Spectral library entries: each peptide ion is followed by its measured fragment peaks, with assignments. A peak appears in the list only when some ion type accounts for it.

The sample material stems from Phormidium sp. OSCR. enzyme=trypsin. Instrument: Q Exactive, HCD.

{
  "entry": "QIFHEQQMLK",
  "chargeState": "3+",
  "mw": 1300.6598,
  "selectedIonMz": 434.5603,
  "ions": [[101.0714, 393, "a1"], [102.0553, 73, "imm E"], [104.0532, 369, "imm M"], [110.0714, 784, "imm H"], [120.0807, 902, "imm F"], [129.1022, 999, "y1-18"], [130.0861, 879, "y1-17"], [147.1127, 995, "y1"], [214.1546, 148, "a2"], [224.1388, 140, "b2-18"], [242.1859, 74, "y2-18"], [254.6371, 167, "b4-18^2+"], [257.1385, 166, "internal FH-28"], [260.1967, 333, "y2"], [267.1091, 53, "internal HE"], [285.1346, 510, "internal FH"], [371.2076, 79, "b3-18"], [383.1859, 161, "b6-18^2+"], [391.2379, 324, "y3"], [447.2162, 551, "b7-18^2+"], [457.2310, 412, "y7^2+"], [502.2696, 149, "y4-17"], [508.2683, 58, "b4-18"], [509.2544, 163, "b4-17"], [519.2980, 154, "y4"], [522.2491, 80, "y8-17^2+"], [523.2239, 56, "internal HEQQ"], [530.7624, 266, "y8^2+"], [542.2317, 56, "internal FHEQ"], [637.3091, 66, "b5-18"], [638.2925, 158, "b5-17"], [647.3511, 139, "y5"], [655.3204, 82, "b5"], [765.3669, 63, "b6-18"], [766.3556, 83, "b6-17"], [776.3962, 355, "y6"], [783.3779, 67, "b6"], [894.4089, 230, "b7-17"]]
}
Assignment confidence: 99%

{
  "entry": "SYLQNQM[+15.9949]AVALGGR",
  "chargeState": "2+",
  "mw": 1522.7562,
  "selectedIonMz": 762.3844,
  "ions": [[136.0754, 180, "imm Y"], [158.0928, 57, "y1-17"], [175.1188, 186, "y1"], [223.1072, 805, "a2"], [232.1405, 142, "y2"], [242.1492, 304, "internal LQ"], [243.1084, 93, "internal QN"], [251.1020, 805, "b2"], [289.1613, 781, "y3"], [346.1741, 59, "b3-18"], [356.1909, 63, "internal LQN"], [364.1859, 220, "b3"], [402.2453, 401, "y4"], [473.2819, 999, "y5"], [572.3536, 283, "y6"], [606.2833, 51, "b5"], [637.3351, 55, "y12^2+"], [643.3879, 469, "y7"], [726.4243, 210, "y8-64"], [790.4208, 304, "y8"], [854.4814, 150, "y9-64"], [864.3589, 51, "b7-17"], [918.4808, 221, "y9"], [968.5243, 358, "y10-64"], [1015.4879, 74, "y10-17"], [1032.5227, 599, "y10"], [1096.5858, 181, "y11-64"], [1143.5559, 84, "y11-17"], [1160.5824, 215, "y11"]]
}
Assignment confidence: 99%

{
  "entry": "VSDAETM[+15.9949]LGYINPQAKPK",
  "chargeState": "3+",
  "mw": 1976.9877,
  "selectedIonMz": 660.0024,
  "ions": [[136.0756, 999, "imm Y"], [159.1123, 404, "a2"], [169.0965, 149, "b2-18"], [187.1072, 300, "b2"], [244.1650, 470, "y2"], [284.1222, 232, "b3-18"], [372.2593, 126, "y3"], [558.3077, 135, "y10^2+"], [668.4083, 591, "y6"], [738.8900, 241, "y13^2+"], [782.4445, 467, "y7"], [838.9364, 132, "y15^2+"], [895.5350, 279, "y8"], [939.9639, 132, "y17^2+"], [940.4601, 253, "y17^2+ isotope"], [1115.6207, 598, "y10"], [1228.7018, 136, "y11"]]
}
Assignment confidence: 99%

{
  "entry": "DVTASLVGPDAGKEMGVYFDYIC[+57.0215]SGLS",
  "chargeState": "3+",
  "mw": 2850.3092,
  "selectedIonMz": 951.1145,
  "ions": [[201.1228, 221, "y2-18"], [215.1020, 417, "b2"], [219.1332, 342, "y2"], [248.0692, 271, "internal C[+57.0215]S"], [254.1489, 176, "internal VGP"], [258.1439, 491, "y3-18"], [274.1212, 155, "internal IC[+57.0215]"], [287.0798, 496, "internal C[+57.0215]SG-18"], [298.1387, 585, "b3-18"], [305.0902, 745, "internal C[+57.0215]SG"], [316.1492, 392, "b3"], [345.1761, 147, "y4-18"], [363.1864, 174, "y4"], [369.1753, 712, "b4-18"], [387.1858, 283, "b4"], [392.1808, 169, "internal DYI"], [418.1738, 555, "internal IC[+57.0215]SG"], [426.1640, 821, "internal YFD"], [437.1835, 136, "internal YIC[+57.0215]"], [456.2072, 521, "b5-18"], [474.2177, 361, "b5"], [505.2058, 196, "y5-18"], [523.2162, 475, "y5"], [539.2485, 130, "internal FDYI"], [569.2913, 999, "b6-18"], [587.3021, 616, "b6"], [589.2269, 176, "internal YFDY"], [668.3602, 431, "b7-18"], [686.3705, 582, "b7"], [725.3812, 152, "b8-18"], [743.3935, 200, "b8"], [764.8662, 135, "b16^2+"], [814.4024, 131, "b17^2+"], [1340.6647, 218, "b14"], [1471.7065, 144, "b15"], [1627.7950, 267, "b17"]]
}
Assignment confidence: 99%